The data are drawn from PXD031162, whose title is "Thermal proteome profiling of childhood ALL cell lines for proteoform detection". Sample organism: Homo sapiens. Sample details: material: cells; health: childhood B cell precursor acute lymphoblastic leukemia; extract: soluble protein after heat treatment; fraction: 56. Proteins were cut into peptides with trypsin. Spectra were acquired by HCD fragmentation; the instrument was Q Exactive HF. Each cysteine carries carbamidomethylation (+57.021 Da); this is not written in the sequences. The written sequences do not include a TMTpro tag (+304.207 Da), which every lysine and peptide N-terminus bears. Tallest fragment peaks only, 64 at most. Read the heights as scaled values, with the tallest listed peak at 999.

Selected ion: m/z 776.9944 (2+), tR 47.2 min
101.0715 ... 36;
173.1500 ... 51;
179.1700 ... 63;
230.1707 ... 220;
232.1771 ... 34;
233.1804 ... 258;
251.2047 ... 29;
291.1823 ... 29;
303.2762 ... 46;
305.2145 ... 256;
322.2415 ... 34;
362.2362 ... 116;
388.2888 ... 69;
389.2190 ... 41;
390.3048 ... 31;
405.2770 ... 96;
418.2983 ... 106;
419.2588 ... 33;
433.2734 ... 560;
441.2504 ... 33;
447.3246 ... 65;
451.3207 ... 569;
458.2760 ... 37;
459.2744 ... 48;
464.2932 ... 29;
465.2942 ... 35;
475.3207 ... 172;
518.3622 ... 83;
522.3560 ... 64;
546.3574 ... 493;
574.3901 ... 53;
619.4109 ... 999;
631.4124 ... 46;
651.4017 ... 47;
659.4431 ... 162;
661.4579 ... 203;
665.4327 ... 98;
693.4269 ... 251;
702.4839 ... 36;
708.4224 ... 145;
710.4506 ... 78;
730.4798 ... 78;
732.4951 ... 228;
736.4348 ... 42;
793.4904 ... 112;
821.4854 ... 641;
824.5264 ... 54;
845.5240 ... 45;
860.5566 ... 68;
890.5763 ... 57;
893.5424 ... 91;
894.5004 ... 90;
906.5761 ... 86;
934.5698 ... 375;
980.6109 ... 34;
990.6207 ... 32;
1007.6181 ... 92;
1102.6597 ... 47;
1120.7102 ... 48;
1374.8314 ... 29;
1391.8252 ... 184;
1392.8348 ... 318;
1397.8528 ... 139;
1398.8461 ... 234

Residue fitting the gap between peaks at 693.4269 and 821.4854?
The interval measures 128.0585 and matches glutamine (Q), residue mass 128.0586.

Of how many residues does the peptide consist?
Number of residues: 8.

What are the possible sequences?
QLFQLPAK (confident)

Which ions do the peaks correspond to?
101.0715 -> Imm-Q, 305.2145 -> cleaved tag, 389.2190 -> internal LFQ, 405.2770 -> a1, 433.2734 -> b1, 451.3207 -> y1, 518.3622 -> a2, 522.3560 -> y2, 546.3574 -> b2, 619.4109 -> y3, 665.4327 -> a3, 693.4269 -> b3, 732.4951 -> y4, 793.4904 -> a4, 821.4854 -> b4, 860.5566 -> y5, 906.5761 -> a5, 934.5698 -> b5, 1007.6181 -> y6, 1102.6597 -> b7, 1120.7102 -> y7